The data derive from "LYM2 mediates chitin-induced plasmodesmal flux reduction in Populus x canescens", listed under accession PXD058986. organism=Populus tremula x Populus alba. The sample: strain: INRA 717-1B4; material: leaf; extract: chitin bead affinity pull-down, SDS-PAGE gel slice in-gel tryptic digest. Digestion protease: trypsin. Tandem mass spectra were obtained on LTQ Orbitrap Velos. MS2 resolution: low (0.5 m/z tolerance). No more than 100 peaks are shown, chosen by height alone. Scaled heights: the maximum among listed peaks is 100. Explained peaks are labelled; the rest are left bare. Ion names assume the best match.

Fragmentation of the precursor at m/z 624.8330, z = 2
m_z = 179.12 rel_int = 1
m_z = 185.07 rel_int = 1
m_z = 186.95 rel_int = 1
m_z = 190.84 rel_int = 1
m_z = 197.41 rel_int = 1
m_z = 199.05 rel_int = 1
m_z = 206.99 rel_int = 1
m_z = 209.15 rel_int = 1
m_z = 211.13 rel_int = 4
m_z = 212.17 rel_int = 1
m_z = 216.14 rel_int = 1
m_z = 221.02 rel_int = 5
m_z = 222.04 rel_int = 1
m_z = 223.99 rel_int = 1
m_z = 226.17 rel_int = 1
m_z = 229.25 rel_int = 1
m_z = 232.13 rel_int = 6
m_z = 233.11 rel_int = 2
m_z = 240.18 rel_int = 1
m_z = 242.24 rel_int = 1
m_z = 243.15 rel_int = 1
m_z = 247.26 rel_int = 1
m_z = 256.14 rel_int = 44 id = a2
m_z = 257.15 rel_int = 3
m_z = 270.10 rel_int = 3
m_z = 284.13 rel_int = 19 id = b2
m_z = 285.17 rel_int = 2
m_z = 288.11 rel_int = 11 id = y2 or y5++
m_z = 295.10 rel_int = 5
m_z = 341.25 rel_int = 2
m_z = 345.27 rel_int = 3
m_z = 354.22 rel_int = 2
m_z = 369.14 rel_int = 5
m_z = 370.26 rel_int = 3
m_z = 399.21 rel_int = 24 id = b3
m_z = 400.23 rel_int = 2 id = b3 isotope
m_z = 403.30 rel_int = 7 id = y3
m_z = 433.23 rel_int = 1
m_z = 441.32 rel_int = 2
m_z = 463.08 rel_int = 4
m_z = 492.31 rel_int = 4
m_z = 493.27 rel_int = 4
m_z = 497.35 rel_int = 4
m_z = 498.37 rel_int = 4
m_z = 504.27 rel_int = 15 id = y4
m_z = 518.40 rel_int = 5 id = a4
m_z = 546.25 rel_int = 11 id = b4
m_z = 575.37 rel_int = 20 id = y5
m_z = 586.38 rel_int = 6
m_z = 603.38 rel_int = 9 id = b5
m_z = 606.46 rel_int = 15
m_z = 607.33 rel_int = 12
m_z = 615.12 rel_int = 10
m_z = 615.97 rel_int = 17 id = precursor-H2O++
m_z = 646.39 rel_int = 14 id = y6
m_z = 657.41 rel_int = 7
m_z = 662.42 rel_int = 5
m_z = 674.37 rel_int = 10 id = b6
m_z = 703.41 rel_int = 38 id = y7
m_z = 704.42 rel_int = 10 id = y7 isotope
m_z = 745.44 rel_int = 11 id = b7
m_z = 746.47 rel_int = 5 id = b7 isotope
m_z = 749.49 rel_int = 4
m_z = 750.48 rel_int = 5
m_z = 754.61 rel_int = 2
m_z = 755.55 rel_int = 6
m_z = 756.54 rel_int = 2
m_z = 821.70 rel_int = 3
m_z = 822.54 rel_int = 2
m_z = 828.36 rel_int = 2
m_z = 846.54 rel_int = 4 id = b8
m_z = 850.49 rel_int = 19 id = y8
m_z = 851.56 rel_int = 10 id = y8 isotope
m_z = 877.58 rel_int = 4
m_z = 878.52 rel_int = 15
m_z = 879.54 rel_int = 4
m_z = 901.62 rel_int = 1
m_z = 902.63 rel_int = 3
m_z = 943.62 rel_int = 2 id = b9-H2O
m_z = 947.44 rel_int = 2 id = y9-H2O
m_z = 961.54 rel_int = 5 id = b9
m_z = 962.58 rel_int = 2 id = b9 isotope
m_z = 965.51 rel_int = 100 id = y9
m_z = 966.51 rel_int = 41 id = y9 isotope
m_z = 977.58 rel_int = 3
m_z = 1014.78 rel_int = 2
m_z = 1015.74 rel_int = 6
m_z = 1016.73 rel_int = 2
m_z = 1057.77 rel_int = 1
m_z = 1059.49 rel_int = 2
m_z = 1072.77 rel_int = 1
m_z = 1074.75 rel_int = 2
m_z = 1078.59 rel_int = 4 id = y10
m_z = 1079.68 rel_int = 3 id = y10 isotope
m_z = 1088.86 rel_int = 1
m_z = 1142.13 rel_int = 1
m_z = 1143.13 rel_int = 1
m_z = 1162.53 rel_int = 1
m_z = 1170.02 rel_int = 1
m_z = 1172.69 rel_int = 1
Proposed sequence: (+57.02)-LIDFGAATDLR
Reliability: 80%
Measured neutral mass: 1247.651 Da